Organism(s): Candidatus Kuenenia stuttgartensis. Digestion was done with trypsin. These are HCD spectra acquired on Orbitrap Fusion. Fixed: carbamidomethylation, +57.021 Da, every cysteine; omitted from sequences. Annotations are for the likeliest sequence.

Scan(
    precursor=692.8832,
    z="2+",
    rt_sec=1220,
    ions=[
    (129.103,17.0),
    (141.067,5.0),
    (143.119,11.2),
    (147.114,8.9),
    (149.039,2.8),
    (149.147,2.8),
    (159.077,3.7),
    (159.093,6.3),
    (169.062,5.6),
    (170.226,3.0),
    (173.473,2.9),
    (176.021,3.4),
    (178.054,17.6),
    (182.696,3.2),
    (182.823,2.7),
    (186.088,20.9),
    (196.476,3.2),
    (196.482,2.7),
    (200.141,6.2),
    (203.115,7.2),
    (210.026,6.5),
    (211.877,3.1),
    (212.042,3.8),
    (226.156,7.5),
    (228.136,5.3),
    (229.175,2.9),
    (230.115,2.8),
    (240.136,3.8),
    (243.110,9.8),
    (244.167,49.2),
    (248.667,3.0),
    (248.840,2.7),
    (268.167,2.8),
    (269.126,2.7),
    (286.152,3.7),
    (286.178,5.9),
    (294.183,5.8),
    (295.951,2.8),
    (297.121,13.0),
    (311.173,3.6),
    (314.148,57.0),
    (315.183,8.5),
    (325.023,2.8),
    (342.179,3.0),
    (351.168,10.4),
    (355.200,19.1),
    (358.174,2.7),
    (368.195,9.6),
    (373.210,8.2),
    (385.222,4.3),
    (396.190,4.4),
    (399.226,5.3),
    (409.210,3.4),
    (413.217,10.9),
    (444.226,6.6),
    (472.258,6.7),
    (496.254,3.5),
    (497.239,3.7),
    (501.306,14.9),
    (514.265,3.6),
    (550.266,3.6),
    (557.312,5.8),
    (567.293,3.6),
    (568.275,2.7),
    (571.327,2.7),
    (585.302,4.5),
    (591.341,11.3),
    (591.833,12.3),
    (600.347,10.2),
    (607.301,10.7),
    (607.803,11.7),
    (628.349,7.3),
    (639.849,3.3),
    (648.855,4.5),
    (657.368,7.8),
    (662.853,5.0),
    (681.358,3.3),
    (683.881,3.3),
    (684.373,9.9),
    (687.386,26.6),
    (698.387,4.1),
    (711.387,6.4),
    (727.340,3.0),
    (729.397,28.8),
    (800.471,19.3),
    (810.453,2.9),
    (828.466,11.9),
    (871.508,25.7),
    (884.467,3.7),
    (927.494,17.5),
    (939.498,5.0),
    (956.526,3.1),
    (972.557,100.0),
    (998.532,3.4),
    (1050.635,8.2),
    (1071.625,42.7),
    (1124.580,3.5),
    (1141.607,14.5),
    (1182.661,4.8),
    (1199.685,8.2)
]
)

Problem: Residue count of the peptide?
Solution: 12 amino acid residues.

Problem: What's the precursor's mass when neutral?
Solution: In daltons, 1383.752, from (m/z − 1.00728) × 2.

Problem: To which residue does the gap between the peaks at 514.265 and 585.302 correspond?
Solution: The peaks are 71.037 apart, matching alanine (A) with residue mass 71.037.

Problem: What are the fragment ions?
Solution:
129.103  y1-H2O
147.114  y1
159.093  immonium W
169.062  b2-NH3
186.088  b2
200.141  internal QV-CO
226.156  y2-H2O
228.136  internal QV
243.110  internal NQ
244.167  y2
268.167  internal TAL-H2O
286.152  a3
286.178  internal TAL
297.121  b3-NH3
314.148  b3
315.183  internal WK
342.179  internal NQV
355.200  y3-H2O
373.210  y3
385.222  a4
396.190  b4-NH3
413.217  b4
444.226  internal WKE
472.258  internal TALW
496.254  b5-H2O
497.239  b5-NH3
501.306  y4
514.265  b5
557.312  internal LWKE
567.293  b6-H2O
568.275  b6-NH3
585.302  b6
591.341  y10-H2O++
591.833  y10-NH3++
600.347  y10++
648.855  y11-NH3++
657.368  y11++
681.358  b7-NH3
683.881  precursor-H2O++
684.373  precursor-NH3++
687.386  y5
698.387  b7
800.471  y6
871.508  y7
884.467  b8
972.557  y8
1071.625  y9
1124.580  b10-NH3
1141.607  b10
1182.661  y10-NH3
1199.685  y10

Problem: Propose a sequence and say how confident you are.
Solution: ANQVTALWKEPK
Posterior probability: 99%

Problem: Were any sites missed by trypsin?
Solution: Missed after K9; count 1.

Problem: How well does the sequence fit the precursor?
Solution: The m/z should be 692.8828 in theory, so the error is +0.6 ppm.

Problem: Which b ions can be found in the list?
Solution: b2, b3, b4, b5, b6, b7, b8 and b10.

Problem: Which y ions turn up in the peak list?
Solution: y1, y2, y3, y4, y5, y6, y7, y8, y9, y10 and y11.